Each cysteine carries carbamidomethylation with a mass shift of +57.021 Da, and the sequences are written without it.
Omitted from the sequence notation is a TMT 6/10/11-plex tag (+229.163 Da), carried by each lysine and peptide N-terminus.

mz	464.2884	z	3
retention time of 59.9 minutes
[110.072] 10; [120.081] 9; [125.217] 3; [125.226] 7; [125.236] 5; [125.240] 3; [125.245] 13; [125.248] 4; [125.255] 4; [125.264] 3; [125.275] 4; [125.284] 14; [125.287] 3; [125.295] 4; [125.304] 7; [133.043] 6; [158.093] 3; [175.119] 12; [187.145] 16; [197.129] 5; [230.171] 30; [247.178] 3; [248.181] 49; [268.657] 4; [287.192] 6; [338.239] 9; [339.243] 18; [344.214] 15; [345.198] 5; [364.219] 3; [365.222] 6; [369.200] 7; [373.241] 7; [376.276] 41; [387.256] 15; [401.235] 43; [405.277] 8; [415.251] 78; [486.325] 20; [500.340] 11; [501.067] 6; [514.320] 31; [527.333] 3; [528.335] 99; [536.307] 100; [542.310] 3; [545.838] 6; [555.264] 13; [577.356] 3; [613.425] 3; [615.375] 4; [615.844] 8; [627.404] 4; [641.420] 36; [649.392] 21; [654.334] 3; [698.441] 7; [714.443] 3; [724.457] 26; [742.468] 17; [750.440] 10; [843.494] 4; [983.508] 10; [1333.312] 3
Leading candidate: NALLTLCK
Confidence: 0.99
Cleavages seen: 7 of 7
Protein's organism: Gadus morhua
Measured neutral mass: 1389.843 Da
Stretches of unproven order: none
Peak identities:
| m/z | ion |
|---|---|
| 376.276 | y(1) |
| 536.307 | y(2) |
| 268.657 | y(2)++ |
| 649.392 | y(3) |
| 750.440 | y(4) |
| 344.214 | b(1) |
| 415.251 | b(2) |
| 528.335 | b(3) |
| 641.420 | b(4) |
| 742.468 | b(5) |
| 724.457 | b(5)-H2O |
| 387.256 | a(2) |
| 500.340 | a(3) |
| 613.425 | a(4) |
| 133.043 | imm C(cam) |
| 230.171 | cleaved tag |

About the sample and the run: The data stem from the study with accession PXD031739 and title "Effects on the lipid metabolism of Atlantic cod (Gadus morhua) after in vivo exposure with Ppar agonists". Species sampled: Gadus morhua. Recorded for this sample: material: liver. Proteins were proteolysed with trypsin. Acquisition details: instrument Q Exactive, fragmentation HCD.